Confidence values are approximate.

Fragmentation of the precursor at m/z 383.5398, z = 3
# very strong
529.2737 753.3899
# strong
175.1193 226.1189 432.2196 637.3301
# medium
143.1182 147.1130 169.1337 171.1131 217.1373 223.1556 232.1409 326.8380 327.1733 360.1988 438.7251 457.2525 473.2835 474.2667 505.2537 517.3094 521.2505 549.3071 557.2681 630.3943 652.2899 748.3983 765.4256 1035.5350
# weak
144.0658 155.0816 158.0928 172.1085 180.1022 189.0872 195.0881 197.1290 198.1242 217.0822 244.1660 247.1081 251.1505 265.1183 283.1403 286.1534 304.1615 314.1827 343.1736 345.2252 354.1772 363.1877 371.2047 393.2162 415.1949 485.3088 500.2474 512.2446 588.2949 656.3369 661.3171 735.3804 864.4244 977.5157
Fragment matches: 753.3899 is y7, 432.2196 is y8-H2O^2, 327.1733 is y9^3+i, 557.2681 is y5, 326.8380 is y9^3, 143.1182 is a2, 147.1130 is y1, 171.1131 is b2, 500.2474 is y4, 656.3369 is y6, 363.1877 is y3, 735.3804 is y7-H2O, 283.1403 is internal GPQ, 864.4244 is y8-NH3
Match: LGPQPVGHSEK
Confidence in the match: very strong
Mass error: -0.9 ppm
Protein match: Jouberin (Ahi1, Q8K3E5)
Species: Mus musculus
Measured neutral mass: 1147.598 Da
Order not shown by the fragments: L1-G2, P3-Q4, S9-E10

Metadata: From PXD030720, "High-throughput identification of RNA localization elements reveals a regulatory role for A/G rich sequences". Organism: Mus musculus. Experimental condition: material: RNA pull-down eluate from differentiated neuronal cell lysate; extract: desthiobiotinylated RNA affinity purification. Cleavage enzyme: trypsin. Data acquired on Q Exactive HF. Charge deconvolution was applied to those fragments whose charge was readable.